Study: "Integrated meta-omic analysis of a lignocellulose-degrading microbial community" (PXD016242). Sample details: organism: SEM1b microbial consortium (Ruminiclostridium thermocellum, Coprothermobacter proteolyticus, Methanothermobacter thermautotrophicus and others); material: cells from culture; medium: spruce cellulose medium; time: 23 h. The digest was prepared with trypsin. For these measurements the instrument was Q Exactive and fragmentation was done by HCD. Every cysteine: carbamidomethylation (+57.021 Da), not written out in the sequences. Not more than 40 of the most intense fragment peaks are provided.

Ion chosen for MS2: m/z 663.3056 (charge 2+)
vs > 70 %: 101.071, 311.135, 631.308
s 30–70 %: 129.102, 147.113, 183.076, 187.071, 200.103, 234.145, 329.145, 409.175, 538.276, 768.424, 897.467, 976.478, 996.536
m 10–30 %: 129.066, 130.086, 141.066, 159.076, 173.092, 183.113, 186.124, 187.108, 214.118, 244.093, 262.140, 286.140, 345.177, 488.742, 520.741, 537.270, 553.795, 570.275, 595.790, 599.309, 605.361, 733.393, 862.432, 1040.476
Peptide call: ADVNEM[+15.9949]LKM[+15.9949]DK (prob. 0.99)
Mods: oxidation on M6 and oxidation on M9
Elemental formula: C53H92N14O21S2
Calculated mass: 1324.6003 Da
Error: -2.7 ppm
Explained intensity: 50%
Backbone bonds with an ion: 6 of 10
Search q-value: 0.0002
Protein: Gamma-glutamyl phosphate reductase (proA, A3DC22)
Position in protein: 181-191
Protein's organism: Acetivibrio thermocellus
Measured neutral mass: 1324.597 Da
Stretches of unproven order: A1-D2, N4-L7
Explained peaks: 129.10 y1-H2O | 130.09 y1-NH3 | 147.11 y1 | 159.08 a2 | 187.07 b2 | 262.14 y2 | 286.14 b3 | 329.15 int. DVN | 345.18 y3-CH4SO | 409.18 y3 | 488.74 y8-CH4SO(2+) | 520.74 y8(2+) | 537.27 y4 | 538.28 y9-CH4SO(2+) | 570.28 y9(2+) | 631.31 prec-CH4SO(2+) | 733.39 y6-CH4SO | 862.43 y7-CH4SO | 976.48 y8-CH4SO | 1040.48 y8